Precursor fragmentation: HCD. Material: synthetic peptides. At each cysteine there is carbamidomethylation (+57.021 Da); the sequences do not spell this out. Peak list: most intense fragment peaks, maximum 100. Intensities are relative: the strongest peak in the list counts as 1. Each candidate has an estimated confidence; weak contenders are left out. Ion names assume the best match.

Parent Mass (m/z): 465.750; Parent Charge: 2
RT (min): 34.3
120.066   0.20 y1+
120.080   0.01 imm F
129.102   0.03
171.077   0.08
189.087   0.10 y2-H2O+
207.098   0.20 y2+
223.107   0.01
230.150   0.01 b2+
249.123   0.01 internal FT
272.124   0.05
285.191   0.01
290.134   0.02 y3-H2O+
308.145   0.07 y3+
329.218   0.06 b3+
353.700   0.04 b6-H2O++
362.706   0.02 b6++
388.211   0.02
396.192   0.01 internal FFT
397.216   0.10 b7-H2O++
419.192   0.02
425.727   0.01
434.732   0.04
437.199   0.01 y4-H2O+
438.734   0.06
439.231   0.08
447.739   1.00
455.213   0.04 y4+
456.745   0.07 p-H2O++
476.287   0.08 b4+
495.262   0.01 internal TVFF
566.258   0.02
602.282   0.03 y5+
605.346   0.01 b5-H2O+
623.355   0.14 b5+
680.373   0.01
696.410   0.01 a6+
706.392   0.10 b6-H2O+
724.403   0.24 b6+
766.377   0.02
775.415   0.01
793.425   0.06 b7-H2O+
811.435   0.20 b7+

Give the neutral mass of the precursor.
The m/z less the proton mass (1.00728), all multiplied by 2, is 929.485 Da.

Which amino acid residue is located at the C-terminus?
T = threonine.

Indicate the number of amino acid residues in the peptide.
Number of residues: 8.

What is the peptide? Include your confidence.
KTVFFTST
P(correct): 99%

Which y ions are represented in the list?
y1, y2, y3, y4 and y5.

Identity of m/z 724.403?
m/z 724.403 is due to b6+, that is, the first 6 residues (KTVFFT), charge 1+.